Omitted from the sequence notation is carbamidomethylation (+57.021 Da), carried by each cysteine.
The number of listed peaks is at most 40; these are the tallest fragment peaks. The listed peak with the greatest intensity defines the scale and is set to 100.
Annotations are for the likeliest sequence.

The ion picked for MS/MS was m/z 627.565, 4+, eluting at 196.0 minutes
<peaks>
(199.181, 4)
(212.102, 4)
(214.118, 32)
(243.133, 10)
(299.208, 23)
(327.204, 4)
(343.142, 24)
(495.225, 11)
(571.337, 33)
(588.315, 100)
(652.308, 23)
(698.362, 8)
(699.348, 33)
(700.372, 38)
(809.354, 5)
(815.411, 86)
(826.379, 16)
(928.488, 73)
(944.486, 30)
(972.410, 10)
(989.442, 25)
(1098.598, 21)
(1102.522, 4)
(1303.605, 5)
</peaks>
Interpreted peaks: 588.315 = y5; 944.486 = y8; 826.379 = b8; 989.442 = b9; 495.225 = b9²⁺; 1102.522 = b10; 1303.605 = b13; 652.308 = b13²⁺; 699.348 = y6-NH3; 809.354 = b8-NH3; 972.410 = b9-NH3; 212.102 = int(PN); 243.133 = int(LE); 343.142 = int(PNM)
Ranked matches:
1. QGGAHEVFYISGGFLEVQPNMVK (confidence 0.90)
Chemical formula: C114H171N29O33S; Protein match: ATP synthase epsilon chain (atpC, Q88BX5); Protein's organism: Pseudomonas putida; Observed mass: 2506.231 Da
Likely interfering peptide: GVGLLDEPLWR/2 at m/z 627.84, with 214.118 = b3; 327.204 = b4; 571.337 = y4; 700.372 = y5; 928.488 = y7

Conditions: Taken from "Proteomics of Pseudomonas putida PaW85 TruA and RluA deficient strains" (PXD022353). The sample originates from Pseudomonas putida KT2440. Experimental condition: strain: PaW85 (KT2440 isogenic); material: whole cells; genotype: truA deletion; medium: M9 glucose + casamino acids; time: mid-log phase. The enzyme used for digestion was trypsin. Acquisition was done on LTQ Orbitrap XL.